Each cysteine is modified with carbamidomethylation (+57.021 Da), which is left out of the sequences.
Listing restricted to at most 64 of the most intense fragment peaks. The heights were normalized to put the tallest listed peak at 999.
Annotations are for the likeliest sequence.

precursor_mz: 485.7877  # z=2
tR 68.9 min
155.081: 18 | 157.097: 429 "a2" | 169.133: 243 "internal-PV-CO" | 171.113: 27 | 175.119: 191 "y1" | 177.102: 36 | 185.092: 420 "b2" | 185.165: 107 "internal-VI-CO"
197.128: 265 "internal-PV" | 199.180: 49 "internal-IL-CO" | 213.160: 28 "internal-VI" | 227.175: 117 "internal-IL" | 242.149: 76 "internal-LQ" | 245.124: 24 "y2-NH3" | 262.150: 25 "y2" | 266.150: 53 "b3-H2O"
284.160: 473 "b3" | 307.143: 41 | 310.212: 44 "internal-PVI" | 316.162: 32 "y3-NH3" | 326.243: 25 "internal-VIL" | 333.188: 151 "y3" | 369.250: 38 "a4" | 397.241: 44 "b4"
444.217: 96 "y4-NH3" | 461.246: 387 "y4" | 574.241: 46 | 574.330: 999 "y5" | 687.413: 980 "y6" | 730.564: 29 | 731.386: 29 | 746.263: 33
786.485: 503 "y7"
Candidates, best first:
1. SPVILQASR | secure
Calculated mass: 969.5607 Da | Mass error: +0.1 ppm | Bond coverage: 7 of 8 | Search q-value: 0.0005 | Precursor neutral mass: 969.561 Da | Order taken from the database: S1-P2

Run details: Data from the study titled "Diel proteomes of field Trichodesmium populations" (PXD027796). Sample conditions: organism: Trichodesmium; material: colonies of mixed morphology; setting: open ocean surface, subtropical Atlantic; extract: SDS protein extract, tryptic digest. Protease for the digest: trypsin. What were the spectra measured on? Q Exactive HF.